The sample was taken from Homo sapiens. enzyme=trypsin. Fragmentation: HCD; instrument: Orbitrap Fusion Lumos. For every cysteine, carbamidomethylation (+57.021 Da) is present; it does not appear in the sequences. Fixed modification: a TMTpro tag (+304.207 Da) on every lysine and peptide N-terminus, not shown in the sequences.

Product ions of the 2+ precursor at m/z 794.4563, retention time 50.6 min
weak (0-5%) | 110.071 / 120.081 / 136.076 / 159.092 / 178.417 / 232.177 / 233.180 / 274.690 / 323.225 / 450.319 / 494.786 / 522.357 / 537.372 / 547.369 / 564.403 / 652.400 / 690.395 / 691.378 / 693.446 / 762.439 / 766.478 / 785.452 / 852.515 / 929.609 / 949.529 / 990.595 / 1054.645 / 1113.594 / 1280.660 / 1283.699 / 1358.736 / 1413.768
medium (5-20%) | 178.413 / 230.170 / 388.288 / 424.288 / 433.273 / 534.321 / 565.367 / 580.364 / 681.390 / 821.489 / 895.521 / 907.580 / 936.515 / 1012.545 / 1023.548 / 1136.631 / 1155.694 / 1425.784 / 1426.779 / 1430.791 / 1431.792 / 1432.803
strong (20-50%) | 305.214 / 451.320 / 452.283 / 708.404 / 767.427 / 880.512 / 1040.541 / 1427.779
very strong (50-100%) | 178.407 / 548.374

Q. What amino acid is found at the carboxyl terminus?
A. Residue: lysine (K).

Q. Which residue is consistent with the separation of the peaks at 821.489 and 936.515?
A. With a residue mass of 115.027, aspartate (D) matches the gap of 115.026.

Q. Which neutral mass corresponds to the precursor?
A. Neutral mass = 2 × (m/z − 1.00728) = 1586.898 Da.

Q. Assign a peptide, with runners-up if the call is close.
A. FISDICPK
Assignment confidence: 0.99

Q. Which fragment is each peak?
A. 120.08 [imm(F)], 305.21 [intact tag], 424.29 [a1], 451.32 [y1], 452.28 [b1], 537.37 [a2], 548.37 [y2], 565.37 [b2], 652.40 [b3], 690.40 [y3-H2O], 691.38 [y3-NH3], 708.40 [y3], 767.43 [b4], 785.45 [parent-H2O++], 821.49 [y4], 852.52 [a5], 880.51 [b5], 936.52 [y5], 1012.55 [a6], 1023.55 [y6], 1040.54 [b6], 1136.63 [y7]

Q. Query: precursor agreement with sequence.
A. -0.4 ppm, based on a calculated m/z of 794.4566.

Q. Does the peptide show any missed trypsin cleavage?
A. No.

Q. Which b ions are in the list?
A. b1, b2, b3, b4, b5 and b6.